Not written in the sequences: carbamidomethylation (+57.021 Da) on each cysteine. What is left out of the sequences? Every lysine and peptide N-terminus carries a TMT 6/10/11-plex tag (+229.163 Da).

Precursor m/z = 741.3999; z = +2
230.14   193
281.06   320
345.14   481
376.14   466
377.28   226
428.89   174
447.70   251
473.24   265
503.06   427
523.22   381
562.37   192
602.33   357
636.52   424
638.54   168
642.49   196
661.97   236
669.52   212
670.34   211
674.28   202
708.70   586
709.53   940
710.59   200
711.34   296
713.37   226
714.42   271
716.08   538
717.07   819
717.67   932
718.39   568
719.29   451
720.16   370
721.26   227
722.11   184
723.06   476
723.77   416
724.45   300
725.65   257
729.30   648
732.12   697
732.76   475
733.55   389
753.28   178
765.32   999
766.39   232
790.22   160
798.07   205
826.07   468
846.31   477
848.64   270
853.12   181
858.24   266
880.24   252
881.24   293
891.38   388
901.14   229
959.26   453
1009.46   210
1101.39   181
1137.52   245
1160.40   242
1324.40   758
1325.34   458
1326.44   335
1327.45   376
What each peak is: y1 +K (376.14), y2 +F (523.22), y3 +I (636.52), y4 +E (765.32), y5 +D (880.24), y6 +E (1009.46), y7 +Q (1137.52), b1 +D (345.14), b2 +Q (473.24), b3 +E (602.33), b4 +D (717.07), b5 +E (846.31), b6 +I (959.26), parent-H2O^2 (732.12), y4 iso1 (766.39)
Suggested sequence: DQEDEIFK [0.99]
Calculated mass: 1480.7815 Da | Matched intensity: 29% | Bonds covered: 7 of 7 | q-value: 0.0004 | Precursor neutral mass: 1480.785 Da

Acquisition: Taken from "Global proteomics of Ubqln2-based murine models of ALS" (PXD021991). Organisms in this study: Homo sapiens and Mus musculus. Experimental condition: material: hippocampus; tmt channels: Ubqln2 knockout and wild type littermates mixed; method: TMT10-plex SPS-MS3, Orbitrap Fusion; fraction: 5. Digestion of the proteins employed trypsin. Fragmentation type: CID. Fragment tolerance: 0.5 m/z.